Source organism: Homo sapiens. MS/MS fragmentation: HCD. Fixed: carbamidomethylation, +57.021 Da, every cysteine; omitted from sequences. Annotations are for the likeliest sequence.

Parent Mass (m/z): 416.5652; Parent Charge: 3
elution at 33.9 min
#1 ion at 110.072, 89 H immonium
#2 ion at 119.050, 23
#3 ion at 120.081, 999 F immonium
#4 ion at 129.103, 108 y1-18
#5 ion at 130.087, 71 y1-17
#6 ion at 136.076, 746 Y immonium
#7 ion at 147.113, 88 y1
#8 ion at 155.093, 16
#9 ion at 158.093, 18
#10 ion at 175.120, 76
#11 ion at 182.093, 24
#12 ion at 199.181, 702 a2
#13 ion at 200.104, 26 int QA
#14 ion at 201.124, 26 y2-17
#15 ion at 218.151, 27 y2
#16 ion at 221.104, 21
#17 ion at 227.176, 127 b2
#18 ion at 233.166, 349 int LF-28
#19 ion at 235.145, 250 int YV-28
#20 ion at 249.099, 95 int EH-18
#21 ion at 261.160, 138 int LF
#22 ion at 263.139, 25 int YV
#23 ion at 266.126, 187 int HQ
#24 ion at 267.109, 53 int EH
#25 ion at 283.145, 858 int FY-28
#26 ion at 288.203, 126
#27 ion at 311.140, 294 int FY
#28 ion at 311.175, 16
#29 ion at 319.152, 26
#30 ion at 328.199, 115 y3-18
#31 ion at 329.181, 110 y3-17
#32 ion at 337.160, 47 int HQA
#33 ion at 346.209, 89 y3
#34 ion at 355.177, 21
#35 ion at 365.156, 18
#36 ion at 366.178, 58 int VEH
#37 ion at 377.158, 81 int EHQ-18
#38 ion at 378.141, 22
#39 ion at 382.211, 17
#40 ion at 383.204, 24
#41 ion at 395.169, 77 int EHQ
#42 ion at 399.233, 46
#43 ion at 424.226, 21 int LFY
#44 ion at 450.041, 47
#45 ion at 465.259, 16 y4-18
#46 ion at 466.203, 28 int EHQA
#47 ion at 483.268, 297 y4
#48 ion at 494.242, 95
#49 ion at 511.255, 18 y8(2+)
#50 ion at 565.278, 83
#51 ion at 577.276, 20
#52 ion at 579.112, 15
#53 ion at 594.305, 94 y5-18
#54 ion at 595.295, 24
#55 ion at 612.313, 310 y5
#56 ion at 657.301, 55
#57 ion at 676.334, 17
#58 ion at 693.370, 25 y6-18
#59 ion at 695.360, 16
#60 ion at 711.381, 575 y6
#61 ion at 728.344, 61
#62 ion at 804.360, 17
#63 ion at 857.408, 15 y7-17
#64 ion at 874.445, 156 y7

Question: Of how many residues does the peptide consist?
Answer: Number of residues: 10.

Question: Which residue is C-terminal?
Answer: Lysine (K).

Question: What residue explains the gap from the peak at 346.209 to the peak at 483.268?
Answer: The step is 137.059; histidine (H) has residue mass 137.059 and matches it.

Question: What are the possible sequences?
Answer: ILFYVEHQAK
Estimated confidence: 0.99

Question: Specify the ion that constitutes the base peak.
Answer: That peak, m/z 120.081, is F immonium: the immonium ion of phenylalanine.